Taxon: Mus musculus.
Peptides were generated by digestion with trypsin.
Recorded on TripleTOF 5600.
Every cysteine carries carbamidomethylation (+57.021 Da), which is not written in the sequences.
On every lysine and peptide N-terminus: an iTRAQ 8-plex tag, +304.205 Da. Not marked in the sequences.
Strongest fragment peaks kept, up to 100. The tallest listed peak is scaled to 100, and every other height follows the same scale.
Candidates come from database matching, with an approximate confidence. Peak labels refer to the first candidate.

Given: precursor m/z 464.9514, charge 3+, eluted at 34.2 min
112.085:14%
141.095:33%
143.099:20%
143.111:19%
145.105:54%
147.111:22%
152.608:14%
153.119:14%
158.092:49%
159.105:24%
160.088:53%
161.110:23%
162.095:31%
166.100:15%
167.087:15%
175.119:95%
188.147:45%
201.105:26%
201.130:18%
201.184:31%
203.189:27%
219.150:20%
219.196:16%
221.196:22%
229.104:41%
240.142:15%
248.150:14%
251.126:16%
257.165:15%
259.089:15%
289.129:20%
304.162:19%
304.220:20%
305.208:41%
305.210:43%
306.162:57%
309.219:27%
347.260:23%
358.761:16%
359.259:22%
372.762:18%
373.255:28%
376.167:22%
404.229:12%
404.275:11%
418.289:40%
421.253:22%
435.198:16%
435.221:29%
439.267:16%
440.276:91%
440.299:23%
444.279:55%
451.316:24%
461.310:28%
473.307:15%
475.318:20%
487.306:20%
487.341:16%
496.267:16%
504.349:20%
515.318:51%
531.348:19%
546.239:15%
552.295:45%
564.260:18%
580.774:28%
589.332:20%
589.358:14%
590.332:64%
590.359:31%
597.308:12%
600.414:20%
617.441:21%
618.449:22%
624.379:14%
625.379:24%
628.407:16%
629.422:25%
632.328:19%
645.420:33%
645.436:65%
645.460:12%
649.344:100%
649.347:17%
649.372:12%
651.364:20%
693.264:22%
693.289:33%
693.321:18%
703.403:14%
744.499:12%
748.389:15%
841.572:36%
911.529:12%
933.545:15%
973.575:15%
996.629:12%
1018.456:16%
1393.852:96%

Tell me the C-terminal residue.
The residue is arginine (R).

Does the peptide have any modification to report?
Modifications to report: none.

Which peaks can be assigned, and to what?
immonium R-NH3 (112.085); y1-NH3 (158.092); y1 (175.119); y2-NH3 (257.165); intact tag (305.210); b4++ (372.762); int PMF (376.167); y3-NH3 (404.229); y3 (421.253); b1 (461.310); a2 (504.349); b2-NH3 (515.318); y4 (552.295); a3 (617.441); b3-NH3 (628.407); y5-NH3 (632.328); b3 (645.436); y5 (649.347); b4 (744.499); b5 (841.572)

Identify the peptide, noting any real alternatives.
* RALVPMFVR, firm, 99%